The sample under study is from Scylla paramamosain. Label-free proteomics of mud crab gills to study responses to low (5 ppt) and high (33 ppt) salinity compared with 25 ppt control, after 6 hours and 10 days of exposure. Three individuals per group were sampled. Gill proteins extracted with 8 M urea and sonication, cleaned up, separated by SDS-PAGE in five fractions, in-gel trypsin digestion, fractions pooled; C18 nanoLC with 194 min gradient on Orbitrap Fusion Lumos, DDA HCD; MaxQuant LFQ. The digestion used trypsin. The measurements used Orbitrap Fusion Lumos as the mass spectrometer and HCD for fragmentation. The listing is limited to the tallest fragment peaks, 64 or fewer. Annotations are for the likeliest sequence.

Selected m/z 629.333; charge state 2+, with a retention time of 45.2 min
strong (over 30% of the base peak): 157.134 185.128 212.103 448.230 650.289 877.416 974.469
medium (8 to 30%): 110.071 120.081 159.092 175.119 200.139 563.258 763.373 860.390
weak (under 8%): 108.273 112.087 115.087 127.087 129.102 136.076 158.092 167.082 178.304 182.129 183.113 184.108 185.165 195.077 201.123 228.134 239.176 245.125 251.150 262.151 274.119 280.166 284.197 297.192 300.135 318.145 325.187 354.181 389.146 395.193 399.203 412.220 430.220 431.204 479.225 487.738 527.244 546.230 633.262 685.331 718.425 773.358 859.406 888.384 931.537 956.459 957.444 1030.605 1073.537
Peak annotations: 175.12 (y1 +R), 262.15 (y2 +S), 448.23 (y3 +W), 563.26 (y4 +D), 650.29 (y5 +S), 763.37 (y6 +I), 877.42 (y7 +N), 974.47 (y8 +P), 487.74 (y8^2), 1073.54 (y9 +V), 185.13 (b2 +AL), 284.20 (b3 +V), 158.09 (y1-NH3), 245.13 (y2-NH3), 430.22 (y3-H2O), 431.20 (y3-NH3), 546.23 (y4-NH3), 633.26 (y5-NH3), 859.41 (y7-H2O), 860.39 (y7-NH3), 956.46 (y8-H2O), 957.44 (y8-NH3), 479.23 (y8-NH3^2), 157.13 (a2), 183.11 (int. IS-H2O), 184.11 (int. PN-CO), 200.14 (int. NI-CO), 201.12 (int. IS), 212.10 (int. PN), 228.13 (int. NI), 274.12 (int. WS), 325.19 (int. PNI), 389.15 (int. SDW), 412.22 (int. PNIS), 527.24 (int. PNISD), 112.09 (imm. R-NH3), 159.09 (imm. W)
Top candidate: ALVPNISDWSR [99%]
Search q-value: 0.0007
Precursor neutral mass: 1256.651 Da